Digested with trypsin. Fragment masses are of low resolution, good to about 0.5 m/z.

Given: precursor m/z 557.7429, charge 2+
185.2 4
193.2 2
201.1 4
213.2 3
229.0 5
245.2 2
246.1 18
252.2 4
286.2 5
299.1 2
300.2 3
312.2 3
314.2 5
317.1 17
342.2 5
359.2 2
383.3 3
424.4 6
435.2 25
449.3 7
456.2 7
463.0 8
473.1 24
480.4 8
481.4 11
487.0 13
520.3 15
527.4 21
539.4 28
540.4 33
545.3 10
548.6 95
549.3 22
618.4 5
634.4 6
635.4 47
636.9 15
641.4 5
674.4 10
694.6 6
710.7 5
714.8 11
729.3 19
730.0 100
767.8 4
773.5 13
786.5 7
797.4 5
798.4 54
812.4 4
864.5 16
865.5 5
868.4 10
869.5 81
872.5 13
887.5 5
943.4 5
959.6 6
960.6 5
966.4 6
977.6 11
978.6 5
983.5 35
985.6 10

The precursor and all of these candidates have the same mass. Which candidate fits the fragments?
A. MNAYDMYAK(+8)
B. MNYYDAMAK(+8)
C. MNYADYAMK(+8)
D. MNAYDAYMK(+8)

The answer is D, MNAYDAYMK(+8).

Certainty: 0.99
Identified fragments: b2-NH3 at 229.0; b2 at 246.1; y2 at 286.2; b3-NH3 at 300.2; b3 at 317.1; y7++ at 435.2; y3 at 449.3; b4 at 480.4; y4 at 520.3; p-H2O++ at 548.6; y5-NH3 at 618.4; y5 at 635.4; y6 at 798.4; b7-NH3 at 812.4; y7 at 869.5; b8-NH3 at 943.4; y8-NH3 at 966.4; y8 at 983.5